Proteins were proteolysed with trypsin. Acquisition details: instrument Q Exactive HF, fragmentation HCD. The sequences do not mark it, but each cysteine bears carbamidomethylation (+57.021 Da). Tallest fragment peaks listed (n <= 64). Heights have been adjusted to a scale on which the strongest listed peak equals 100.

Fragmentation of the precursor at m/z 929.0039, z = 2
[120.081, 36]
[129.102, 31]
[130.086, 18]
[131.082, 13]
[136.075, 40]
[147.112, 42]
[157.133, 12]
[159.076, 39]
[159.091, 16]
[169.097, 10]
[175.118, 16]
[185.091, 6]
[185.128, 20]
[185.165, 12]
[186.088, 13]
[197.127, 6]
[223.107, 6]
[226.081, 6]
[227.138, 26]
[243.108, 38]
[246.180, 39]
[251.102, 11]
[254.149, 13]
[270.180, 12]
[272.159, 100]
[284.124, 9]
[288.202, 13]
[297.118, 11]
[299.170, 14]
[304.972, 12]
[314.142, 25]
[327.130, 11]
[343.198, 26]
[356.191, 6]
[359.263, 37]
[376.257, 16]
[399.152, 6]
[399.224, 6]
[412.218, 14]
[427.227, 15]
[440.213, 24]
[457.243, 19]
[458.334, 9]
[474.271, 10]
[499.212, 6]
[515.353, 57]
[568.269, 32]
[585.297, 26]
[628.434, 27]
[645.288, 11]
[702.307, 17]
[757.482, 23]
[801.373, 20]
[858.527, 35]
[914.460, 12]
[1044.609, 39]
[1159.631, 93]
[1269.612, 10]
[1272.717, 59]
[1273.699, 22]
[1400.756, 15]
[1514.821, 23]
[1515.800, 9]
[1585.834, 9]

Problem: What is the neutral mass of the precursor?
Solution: 1855.993 Da, found by subtracting 1.00728 from the m/z and multiplying the difference by 2.

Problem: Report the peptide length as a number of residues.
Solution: The peptide is 17 residues long.

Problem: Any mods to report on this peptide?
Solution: Modifications to report: none.

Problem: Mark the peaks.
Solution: y(1) +K 147.112; y(2) +V 246.180; y(3) +I 359.263; y(4) +V 458.334; y(5) +G 515.353; y(6) +I 628.434; y(7) +E 757.482; y(8) +T 858.527; y(9) +W 1044.609; y(10) +D 1159.631; y(11) +I 1272.717; y(12) +Q 1400.756; y(13) +N 1514.821; y(14) +A 1585.834; b(2) +SA 159.076; b(3) +L 272.159; b(4) +A 343.198; b(5) +N 457.243; b(6) +Q 585.297; y(1)-H2O 129.102; y(1)-NH3 130.086; b(3)-H2O 254.149; b(5)-NH3 440.213; b(6)-NH3 568.269; a(2) 131.082; internal AL-CO 157.133; internal AL 185.128; internal AN 186.088; internal NQ 243.108; internal IGV 270.180; internal LAN 299.170; internal NQI 356.191; internal EIGV 399.224; internal LANQ 427.227; imm W 159.091

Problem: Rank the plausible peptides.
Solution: SALANQIDWTEIGVIVK
Est. probability: 99%

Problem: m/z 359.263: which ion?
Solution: The peak at m/z 359.263 is the ion y(3), which here means the last 3 residues (IVK), charge 1+.

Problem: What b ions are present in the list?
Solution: b2, b3, b4, b5 and b6.

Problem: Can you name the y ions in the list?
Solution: y1, y2, y3, y4, y5, y6, y7, y8, y9, y10, y11, y12, y13 and y14.

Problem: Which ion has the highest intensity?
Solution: m/z 272.159 is labelled b(3), which refers to the first 3 residues (SAL), charge 1+.